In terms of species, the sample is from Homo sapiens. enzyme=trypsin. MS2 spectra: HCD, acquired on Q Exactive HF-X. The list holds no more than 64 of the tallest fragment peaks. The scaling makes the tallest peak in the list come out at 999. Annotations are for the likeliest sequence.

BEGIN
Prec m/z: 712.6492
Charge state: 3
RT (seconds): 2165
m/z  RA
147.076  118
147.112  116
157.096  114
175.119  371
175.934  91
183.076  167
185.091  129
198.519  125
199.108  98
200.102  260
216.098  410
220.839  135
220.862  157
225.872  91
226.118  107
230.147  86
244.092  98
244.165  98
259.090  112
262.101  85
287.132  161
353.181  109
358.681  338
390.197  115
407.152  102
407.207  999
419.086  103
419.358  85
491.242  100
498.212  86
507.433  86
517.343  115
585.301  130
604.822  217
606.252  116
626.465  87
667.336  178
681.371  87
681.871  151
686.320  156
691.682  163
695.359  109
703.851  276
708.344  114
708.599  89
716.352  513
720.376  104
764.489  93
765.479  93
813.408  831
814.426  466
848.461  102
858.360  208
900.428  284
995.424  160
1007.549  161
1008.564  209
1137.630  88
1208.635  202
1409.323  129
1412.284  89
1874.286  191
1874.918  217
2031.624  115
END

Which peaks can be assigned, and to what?
147.08 = y1+; 262.10 = y2+; 390.20 = y3+; 491.24 = y4+; 716.35 = y6+; 358.68 = y6++; 813.41 = y7+; 407.21 = y7++; 900.43 = y8+; 200.10 = b2+; 606.25 = b5+; 995.42 = b18++; 244.09 = y2-H2O+; 183.08 = b2-NH3+; 407.15 = int. ENY; 667.34 = int. PPQTKD

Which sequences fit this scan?
- AQENYEGSEEVSPPQTKDQ (99%)

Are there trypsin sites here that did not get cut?
missed=1; after K17.

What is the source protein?
Ubiquitin carboxyl-terminal hydrolase 9X (USP9X, Q93008), residues 2536 to 2554.